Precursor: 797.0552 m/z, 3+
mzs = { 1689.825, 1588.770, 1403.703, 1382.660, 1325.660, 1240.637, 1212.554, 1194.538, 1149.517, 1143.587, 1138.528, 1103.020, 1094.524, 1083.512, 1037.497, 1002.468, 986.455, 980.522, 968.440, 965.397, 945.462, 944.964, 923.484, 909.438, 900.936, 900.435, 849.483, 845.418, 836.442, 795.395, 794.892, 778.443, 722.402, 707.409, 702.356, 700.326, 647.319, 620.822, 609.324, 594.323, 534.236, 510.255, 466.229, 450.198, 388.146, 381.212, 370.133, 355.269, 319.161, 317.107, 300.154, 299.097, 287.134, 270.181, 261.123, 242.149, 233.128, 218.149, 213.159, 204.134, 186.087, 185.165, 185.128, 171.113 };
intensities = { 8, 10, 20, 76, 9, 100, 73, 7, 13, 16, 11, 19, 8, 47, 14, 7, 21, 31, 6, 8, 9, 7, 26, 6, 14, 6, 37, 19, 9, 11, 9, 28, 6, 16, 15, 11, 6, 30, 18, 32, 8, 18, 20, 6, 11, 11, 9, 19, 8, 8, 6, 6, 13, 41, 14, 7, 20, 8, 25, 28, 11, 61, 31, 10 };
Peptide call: LAGGSDAQTGQYPYMAAIKFDGK
ID confidence: high, 99%
PTMs: none; Elemental formula: C106H161N27O34S; Calculated mass: 2388.1420 Da; Protein: Peptidase S1 domain-containing protein (100114610, A0A7M7IQW6); Measured neutral mass: 2388.144 Da
Fragment matches: 185.128 = b2 | 186.087 = int. GQ | 204.134 = y2 | 233.128 = int. YP-CO | 242.149 = b3 | 261.123 = int. YP | 287.134 = int. QTG | 317.107 = int. GGSD | 319.161 = y3 | 381.212 = y7-NH3^2 | 450.198 = int. TGQY | 466.229 = y4 | 534.236 = int. PYMAA | 594.323 = y5 | 620.822 = y11^2 | 647.319 = int. PYMAAI | 700.326 = b8 | 702.356 = y12^2 | 707.409 = y6 | 778.443 = y7 | 794.892 = y14^2 | 795.395 = y14^2 iso1 | 845.418 = y15^2 | 849.483 = y8 | 900.435 = y16-H2O^2 | 900.936 = y16-NH3^2 | 909.438 = y16^2 | 944.964 = y17^2 | 945.462 = y17^2 iso1 | 968.440 = b11-H2O | 980.522 = y9 | 986.455 = b11 | 1002.468 = y18^2 | 1103.020 = y21^2 | 1138.528 = y22^2 | 1143.587 = y10 | 1149.517 = b12 | 1240.637 = y11 | 1403.703 = y12 | 1588.770 = y14 | 1689.825 = y15
Probable co-eluting peptide: VIGIEC[Carbamidomethyl]SNIVEYAK, charge 2, m/z 797.91; its peaks: 213.159 = b2 | 218.149 = y2 | 270.181 = b3 | 510.255 = y4 | 609.324 = y5 | 722.402 = y6 | 923.484 = y8 | 1083.512 = y9 | 1212.554 = y10 | 1382.660 = y12

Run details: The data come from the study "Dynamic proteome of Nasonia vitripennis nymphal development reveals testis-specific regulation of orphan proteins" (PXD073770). The sample comes from Nasonia vitripennis. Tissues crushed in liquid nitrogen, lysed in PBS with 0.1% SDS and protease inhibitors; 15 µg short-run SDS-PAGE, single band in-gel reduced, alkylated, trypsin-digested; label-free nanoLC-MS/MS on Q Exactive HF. Proteolytic enzyme: trypsin. Data acquired on Q Exactive HF.